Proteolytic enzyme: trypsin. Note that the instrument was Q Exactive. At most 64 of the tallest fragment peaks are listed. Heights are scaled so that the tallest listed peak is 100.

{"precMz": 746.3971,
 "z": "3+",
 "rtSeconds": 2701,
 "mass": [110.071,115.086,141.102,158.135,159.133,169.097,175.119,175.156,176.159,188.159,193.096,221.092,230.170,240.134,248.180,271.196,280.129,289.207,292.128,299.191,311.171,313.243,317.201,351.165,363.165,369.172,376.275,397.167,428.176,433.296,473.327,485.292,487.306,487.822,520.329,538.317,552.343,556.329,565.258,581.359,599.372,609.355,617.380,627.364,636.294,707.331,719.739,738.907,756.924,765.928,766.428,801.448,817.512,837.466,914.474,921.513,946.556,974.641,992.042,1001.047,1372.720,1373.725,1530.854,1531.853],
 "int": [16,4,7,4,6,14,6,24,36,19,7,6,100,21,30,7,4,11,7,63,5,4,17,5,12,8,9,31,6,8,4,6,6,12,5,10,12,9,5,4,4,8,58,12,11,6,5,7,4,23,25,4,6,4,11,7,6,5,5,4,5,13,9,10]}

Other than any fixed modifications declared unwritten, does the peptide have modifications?
Yes, it has a TMT 6/10/11-plex tag on the N-terminus, phosphorylation on S1, a TMT 6/10/11-plex tag on K12 and a TMT 6/10/11-plex tag on K16.

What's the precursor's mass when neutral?
Take the m/z, subtract 1.00728, multiply what remains by 3, and you get 2236.169 Da.

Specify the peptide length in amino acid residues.
It contains 16 residues.

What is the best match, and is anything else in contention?
[+229.1629]-S[+79.9663]PAAAPGGTDEK[+229.1629]PSGK[+229.1629]
Confidence in the match: confident, 99%
Alternatives: none close

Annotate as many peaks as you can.
230.17 intact tag, 240.13 PAA internal, 311.17 PAAA internal, 369.17 a1, 376.28 y1, 397.17 b1, 428.18 PGGTD internal, 433.30 y2, 487.82 y5(2+), 520.33 y3, 538.32 b4-H3PO4, 552.34 y6(2+), 565.26 b3, 599.37 y4-H2O, 609.36 b5-H3PO4, 617.38 y4, 636.29 b4, 707.33 b5, 756.92 y11-H2O(2+), 765.93 y11(2+), 766.43 y11(2+) iso1, 801.45 y12(2+), 974.64 y5, 1530.85 y11, 1531.85 y11 iso1

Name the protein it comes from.
26S proteasome non-ATPase regulatory subunit 2 (PSMD2, Q13200), residues 16 to 31.

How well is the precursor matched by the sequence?
That is an error of -0.6 ppm, since the calculated m/z is 746.3976.